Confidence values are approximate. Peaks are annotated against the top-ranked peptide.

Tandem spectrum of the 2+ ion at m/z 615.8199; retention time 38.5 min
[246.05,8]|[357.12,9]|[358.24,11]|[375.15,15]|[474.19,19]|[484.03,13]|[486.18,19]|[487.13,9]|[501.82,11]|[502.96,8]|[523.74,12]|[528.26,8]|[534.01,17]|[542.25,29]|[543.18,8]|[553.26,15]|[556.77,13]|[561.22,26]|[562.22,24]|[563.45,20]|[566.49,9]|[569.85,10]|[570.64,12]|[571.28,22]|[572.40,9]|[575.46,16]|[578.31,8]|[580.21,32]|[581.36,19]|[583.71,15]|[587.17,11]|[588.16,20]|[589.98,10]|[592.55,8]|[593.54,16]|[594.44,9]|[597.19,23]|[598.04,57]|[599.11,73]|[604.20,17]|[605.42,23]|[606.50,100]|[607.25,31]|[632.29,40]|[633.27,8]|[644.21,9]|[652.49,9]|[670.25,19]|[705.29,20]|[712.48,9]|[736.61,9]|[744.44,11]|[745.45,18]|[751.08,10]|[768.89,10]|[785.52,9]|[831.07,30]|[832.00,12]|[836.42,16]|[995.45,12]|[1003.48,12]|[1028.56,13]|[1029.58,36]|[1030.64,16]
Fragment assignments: 246.05 = y2, 375.15 = y3, 474.19 = y4, 561.22 = y5, 632.29 = y6, 745.45 = y7, 501.82 = y9^2, 486.18 = b4, 599.11 = b5, 670.25 = b6, 357.12 = y3-H2O, 606.50 = prec-H2O^2, 487.13 = b4 isotope, 633.27 = y6 isotope
Rank 1: IDEQLASVEAR
Chance of being right: 0.99
Monoisotopic mass: 1229.6252 Da; Mass error: +0.1 ppm; Matched intensity: 32%; Observed mass: 1229.625 Da

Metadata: The peptides result from digestion with trypsin. Fragmentation technique: CID. Fragment m/z values are accurate only to about 0.5.